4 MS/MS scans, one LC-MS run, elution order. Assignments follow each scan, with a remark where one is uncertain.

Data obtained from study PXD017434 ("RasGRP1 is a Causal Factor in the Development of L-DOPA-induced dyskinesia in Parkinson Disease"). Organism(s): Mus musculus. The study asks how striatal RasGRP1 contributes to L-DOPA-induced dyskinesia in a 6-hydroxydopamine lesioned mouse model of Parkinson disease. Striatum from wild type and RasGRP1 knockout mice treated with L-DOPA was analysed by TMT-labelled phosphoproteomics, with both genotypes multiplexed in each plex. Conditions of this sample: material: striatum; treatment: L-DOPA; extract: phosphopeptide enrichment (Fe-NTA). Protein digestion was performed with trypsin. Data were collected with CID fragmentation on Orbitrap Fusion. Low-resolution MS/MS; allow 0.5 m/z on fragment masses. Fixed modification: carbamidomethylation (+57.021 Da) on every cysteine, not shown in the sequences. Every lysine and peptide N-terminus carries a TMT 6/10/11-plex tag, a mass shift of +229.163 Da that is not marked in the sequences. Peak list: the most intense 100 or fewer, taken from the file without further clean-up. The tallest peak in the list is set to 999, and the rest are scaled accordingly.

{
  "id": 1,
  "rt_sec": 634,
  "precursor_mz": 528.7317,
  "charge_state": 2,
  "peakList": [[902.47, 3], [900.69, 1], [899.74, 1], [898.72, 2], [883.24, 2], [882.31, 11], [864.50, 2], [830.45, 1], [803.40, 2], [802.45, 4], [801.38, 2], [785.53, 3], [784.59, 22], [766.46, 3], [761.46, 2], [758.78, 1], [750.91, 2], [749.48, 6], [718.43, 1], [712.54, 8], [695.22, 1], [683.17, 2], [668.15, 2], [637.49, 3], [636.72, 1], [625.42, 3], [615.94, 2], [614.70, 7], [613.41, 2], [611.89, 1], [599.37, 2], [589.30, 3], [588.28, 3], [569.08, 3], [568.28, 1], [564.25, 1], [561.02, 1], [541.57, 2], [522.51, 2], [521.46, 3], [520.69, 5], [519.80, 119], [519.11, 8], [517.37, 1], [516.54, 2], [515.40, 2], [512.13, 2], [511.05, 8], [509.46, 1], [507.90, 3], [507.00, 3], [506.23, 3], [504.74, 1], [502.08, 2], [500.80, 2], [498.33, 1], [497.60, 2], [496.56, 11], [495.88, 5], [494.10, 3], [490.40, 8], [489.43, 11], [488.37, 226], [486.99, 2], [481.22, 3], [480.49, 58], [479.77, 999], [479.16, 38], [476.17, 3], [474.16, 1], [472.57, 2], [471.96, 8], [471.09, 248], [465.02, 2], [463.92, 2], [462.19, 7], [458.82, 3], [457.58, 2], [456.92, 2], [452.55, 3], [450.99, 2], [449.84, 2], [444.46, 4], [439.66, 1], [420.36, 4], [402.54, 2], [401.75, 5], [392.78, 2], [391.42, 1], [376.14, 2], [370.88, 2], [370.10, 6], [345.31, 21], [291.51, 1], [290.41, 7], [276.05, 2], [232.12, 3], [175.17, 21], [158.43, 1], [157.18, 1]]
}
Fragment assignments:
* 175.17 = y1
* 345.31 = b1
* 471.09 = b3-H3PO4
* 471.96 = b3-H3PO4 iso1
* 479.77 = p-H3PO4^2
* 488.37 = y4
* 489.43 = y4 iso1
* 519.80 = p-H2O^2
* 784.59 = b6-H3PO4
* 785.53 = b6-H3PO4 iso1
Top hit: DGS[Phospho]PTDR
Assignment confidence: 98%
Backbone bonds with an ion: 3 of 6

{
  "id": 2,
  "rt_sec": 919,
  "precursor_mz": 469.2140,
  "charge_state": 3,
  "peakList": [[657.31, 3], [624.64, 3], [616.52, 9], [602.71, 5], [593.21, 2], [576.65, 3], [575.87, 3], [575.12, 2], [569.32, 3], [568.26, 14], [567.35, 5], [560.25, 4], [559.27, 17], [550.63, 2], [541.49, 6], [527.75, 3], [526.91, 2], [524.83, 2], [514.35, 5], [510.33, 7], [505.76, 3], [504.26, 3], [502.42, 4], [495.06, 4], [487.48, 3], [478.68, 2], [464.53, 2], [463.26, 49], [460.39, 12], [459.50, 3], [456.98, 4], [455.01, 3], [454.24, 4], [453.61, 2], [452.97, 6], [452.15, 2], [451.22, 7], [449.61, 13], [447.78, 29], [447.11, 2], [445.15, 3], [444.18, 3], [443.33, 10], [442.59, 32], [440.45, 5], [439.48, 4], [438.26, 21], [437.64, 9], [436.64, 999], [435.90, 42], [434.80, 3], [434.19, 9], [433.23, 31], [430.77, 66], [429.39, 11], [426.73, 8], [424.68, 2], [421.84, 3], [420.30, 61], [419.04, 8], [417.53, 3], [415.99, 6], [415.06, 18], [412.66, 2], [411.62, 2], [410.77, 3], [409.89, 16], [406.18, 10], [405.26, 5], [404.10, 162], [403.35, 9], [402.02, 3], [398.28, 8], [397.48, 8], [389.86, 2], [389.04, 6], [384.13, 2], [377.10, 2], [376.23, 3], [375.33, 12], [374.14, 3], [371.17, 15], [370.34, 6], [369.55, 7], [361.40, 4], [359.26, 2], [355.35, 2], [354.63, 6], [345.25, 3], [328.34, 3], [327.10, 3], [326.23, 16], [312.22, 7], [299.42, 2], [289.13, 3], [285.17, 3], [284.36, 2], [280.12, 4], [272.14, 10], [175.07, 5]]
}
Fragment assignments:
* 404.10 = b6^2
* 436.64 = p-H3PO4^3
* 438.26 = b7-H3PO4^2
* 463.26 = p-H2O^3
Top hit: S[Phospho]GSAHGS[Phospho]GK
Assignment confidence: 45%
Next best: SGS[Phospho]AHGS[Phospho]GK 40%
The peaks do not settle the modification site.

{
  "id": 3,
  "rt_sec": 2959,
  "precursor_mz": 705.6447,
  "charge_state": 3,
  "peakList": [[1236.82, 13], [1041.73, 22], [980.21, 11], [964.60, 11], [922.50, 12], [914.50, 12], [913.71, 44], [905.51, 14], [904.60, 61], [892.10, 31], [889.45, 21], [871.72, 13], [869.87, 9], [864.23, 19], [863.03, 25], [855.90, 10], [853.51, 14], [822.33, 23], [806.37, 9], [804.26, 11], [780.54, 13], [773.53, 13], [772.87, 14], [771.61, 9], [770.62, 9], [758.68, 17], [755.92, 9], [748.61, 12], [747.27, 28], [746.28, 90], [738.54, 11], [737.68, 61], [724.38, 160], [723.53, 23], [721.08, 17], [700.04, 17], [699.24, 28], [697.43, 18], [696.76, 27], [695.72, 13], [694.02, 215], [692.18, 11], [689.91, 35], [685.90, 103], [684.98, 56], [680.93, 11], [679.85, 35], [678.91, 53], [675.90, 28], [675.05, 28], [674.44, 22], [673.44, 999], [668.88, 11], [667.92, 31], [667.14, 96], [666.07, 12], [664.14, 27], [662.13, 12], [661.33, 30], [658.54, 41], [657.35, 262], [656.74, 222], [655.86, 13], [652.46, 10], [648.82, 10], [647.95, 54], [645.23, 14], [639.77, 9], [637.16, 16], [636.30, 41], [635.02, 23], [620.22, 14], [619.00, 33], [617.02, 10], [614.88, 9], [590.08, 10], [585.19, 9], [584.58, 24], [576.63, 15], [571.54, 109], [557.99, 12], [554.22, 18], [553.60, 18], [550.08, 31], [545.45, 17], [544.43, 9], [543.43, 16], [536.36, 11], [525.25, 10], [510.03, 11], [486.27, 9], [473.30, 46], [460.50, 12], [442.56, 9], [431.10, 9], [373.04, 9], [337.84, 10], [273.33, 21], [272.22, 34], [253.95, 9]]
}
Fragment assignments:
* 272.22 = y2
* 473.30 = b3
* 571.54 = y5
* 636.30 = y11-H3PO4^2
* 673.44 = p-H3PO4^3
* 694.02 = y12-H3PO4^2
* 746.28 = b6
* 747.27 = b6 iso1
* 863.03 = b14-H2O^2
Top hit: AGDSADMSPCRS[Phospho]PTTPR
Assignment confidence: 50%
Next best: AGDSADMS[Phospho]PCRSPTTPR 35%; AGDSADMSPCRSPTT[Phospho]PR 10%
The peaks do not settle the modification site.

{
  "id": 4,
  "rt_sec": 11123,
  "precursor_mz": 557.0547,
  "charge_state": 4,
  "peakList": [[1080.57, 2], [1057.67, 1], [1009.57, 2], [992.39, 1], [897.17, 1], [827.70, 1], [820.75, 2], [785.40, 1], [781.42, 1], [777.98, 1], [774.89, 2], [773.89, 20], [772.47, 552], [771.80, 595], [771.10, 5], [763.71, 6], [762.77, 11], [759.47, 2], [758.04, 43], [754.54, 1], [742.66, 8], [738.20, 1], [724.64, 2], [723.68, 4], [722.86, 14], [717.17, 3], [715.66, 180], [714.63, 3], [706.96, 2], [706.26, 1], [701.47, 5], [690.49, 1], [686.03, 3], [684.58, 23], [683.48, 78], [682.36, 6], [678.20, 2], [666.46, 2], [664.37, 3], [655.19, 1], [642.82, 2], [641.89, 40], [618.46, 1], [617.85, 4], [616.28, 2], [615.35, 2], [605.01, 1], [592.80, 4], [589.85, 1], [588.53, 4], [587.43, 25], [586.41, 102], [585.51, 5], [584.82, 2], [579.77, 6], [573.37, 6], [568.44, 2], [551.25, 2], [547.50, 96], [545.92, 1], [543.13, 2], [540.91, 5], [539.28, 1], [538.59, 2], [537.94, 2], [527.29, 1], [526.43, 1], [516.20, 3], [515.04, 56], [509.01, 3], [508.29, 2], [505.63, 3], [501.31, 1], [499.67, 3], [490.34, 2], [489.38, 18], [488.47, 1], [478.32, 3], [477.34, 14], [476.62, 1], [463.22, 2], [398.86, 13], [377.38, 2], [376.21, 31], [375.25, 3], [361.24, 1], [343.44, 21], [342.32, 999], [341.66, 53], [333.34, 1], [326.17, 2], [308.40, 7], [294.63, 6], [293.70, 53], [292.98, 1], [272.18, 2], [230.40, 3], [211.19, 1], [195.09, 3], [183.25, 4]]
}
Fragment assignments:
* 293.70 = y3^2
* 342.32 = y4^2
* 376.21 = y1
* 377.38 = y1 iso1
* 586.41 = y3
* 587.43 = y3 iso1
* 641.89 = b9^2
* 715.66 = b10^2
* 771.80 = b11^2 or b12-H3PO4^2
Top hit: RDSLDLAS[Phospho]DFLPPIK
Assignment confidence: 95%
Backbone bonds with an ion: 5 of 14